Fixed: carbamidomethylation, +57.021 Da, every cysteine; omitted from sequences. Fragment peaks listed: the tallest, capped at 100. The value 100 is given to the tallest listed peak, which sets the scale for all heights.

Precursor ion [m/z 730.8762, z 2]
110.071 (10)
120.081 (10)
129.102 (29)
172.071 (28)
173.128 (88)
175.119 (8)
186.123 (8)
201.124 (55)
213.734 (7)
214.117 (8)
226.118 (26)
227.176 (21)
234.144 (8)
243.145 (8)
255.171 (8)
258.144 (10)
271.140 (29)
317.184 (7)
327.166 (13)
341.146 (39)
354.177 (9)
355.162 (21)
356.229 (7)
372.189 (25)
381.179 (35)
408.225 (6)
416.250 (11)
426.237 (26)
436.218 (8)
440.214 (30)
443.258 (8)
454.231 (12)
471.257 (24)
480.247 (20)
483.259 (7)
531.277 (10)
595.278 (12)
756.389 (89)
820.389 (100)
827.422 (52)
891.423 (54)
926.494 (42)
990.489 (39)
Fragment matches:
- y3, 381.179
- y4, 480.247
- y5, 595.278
- y7, 820.389
- y8, 891.423
- y9, 990.489
- b2, 201.124
- b3, 258.144
- b4, 372.189
- b5, 471.257
- y1-H2O, 129.102
- b4-H2O, 354.177
- b4-NH3, 355.162
- b5-NH3, 454.231
- a2, 173.128
- a5, 443.258
- internal-GN, 172.071
- internal-NV-CO, 186.123
- internal-NV, 214.117
- internal-PQ, 226.118
- internal-GNV, 271.140
- internal-PQD, 341.146
- internal-PQDV, 440.214
Leading candidate: SLGNVVAPQDVM(+31.99)AK (0.90)
Modified residues: dioxidation on M12 | Formula: C61H105N17O22S | Calculated monoisotopic mass: 1459.7341 Da | Error: +2.6 ppm | From protein: Isoleucine--tRNA ligase (ileS, A0A1I7NLR8) | Observed mass: 1459.738 Da | Order taken from the database: S1-L2, P8-Q9, M12-K14

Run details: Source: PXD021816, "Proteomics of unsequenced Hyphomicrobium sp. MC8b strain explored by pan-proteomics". The sample under study is from Hyphomicrobium sp. MC8b. The sample: strain: MC8b; material: cells; medium: mineral minimal medium; time: exponential phase; genome: PRJEB40967. The peptides come from proteins digested with trypsin. The instrument in this experiment was Q Exactive HF.